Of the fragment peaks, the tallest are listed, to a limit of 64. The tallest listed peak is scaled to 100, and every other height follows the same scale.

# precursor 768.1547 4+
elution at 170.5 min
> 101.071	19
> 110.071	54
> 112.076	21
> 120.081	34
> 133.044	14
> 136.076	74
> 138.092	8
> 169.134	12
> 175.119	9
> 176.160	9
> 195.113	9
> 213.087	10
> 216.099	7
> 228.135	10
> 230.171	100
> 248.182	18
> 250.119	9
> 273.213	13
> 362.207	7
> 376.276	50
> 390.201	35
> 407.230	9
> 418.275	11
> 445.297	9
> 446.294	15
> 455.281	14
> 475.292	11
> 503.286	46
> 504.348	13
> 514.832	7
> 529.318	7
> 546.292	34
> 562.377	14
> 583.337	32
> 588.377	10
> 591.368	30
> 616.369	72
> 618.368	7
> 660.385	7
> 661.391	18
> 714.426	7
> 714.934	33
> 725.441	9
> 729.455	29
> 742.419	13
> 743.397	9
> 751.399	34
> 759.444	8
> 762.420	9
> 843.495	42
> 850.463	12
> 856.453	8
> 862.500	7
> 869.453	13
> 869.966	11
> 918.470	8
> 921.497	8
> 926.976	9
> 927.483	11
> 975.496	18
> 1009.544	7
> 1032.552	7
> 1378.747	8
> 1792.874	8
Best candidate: (+229.16)-C(+57.02)LLINYNPDSQELDFRHYSVK(+229.16)
Chance of being right: 99%
Alternative assignments: nothing close
Elemental formula: C132[13C]8H215N33[15N]2O40S; Monoisotopic mass: 3068.5795 Da; Precursor mass error: +3.3 ppm; Protein match: Suppressor of SWI4 1 homolog (Ppan, Q91YU8); Organism: Mus musculus; Precursor neutral mass: 3068.590 Da; Residues the ladder does not order: Y6-N7, S10-D14, F15-R16, S19-V20
Ions assigned: 376.276 [y1 +K(+229.16)], 562.377 [y3 +SV], 725.441 [y4 +Y], 862.500 [y5 +H], 583.337 [y7++ +FR], 869.453 [y12++], 926.976 [y13++ +D], 975.496 [y14++ +P], 390.201 [b1 +(+229.16)-C(+57.02)], 503.286 [b2 +L], 616.369 [b3 +L], 729.455 [b4 +I], 843.495 [b5 +N], 362.207 [a1], 475.292 [a2], 588.377 [a3], 213.087 [PD internal], 216.099 [SQ internal], 228.135 [IN internal], 101.071 [Q immonium], 110.071 [H immonium], 120.081 [F immonium], 133.044 [C(cam) immonium], 136.076 [Y immonium], 230.171 [tag ion], 927.483 [y13++ 13C]

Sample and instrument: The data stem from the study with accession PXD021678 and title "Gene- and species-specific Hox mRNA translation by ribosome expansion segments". The origin of the sample is Mus musculus. The sample: strain: C3H/10T1/2; material: cell lysate; extract: 4xS1m aptamer RNA pulldown, RNase A eluate. Enzyme: trypsin. Fragmentation was carried out by HCD, with LTQ Orbitrap Elite as the instrument.